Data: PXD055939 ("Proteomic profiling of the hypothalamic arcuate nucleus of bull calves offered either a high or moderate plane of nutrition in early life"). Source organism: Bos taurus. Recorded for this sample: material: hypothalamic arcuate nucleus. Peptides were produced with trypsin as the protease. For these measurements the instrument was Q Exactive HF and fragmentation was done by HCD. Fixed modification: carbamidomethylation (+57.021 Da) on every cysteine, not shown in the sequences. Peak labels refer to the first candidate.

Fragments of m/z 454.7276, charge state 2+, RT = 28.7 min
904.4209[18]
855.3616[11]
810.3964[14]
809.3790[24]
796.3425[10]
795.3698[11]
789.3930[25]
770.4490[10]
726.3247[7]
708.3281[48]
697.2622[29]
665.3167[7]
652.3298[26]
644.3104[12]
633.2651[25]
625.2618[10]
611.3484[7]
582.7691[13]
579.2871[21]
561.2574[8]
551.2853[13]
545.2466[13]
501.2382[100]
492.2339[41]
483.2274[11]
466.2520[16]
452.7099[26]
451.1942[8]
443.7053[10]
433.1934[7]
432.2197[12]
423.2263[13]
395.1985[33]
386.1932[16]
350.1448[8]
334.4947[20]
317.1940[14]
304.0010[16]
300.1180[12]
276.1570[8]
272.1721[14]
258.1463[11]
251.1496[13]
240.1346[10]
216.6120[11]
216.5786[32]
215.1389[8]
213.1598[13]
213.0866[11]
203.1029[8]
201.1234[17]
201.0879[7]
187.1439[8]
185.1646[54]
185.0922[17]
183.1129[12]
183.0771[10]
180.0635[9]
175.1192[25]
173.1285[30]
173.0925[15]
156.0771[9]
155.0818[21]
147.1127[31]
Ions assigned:
  175.1192 y1 +R
  317.1940 y3 +AA
  432.2197 y4 +D
  216.6120 y4 2+
  579.2871 y5 +F
  708.3281 y6 +E
  809.3790 y7 +T
  201.1234 b2 +VT
  183.1129 b2-H2O
  173.1285 a2
Suggested sequence: VTEFDAAR (near certain, 99%)
Share of listed intensity explained: 19%; Cleavages seen: 6 of 7; Organism: Bos taurus; Order taken from the database: none
Further peaks fit a co-eluting peptide: EAYPDHTQFEK, 3+, precursor 455.54. Ions: y1 147.1127, b2 201.0879, y2 276.1570, y3 423.2263, y4 551.2853, y5 652.3298, y6 789.3930, y7 904.4209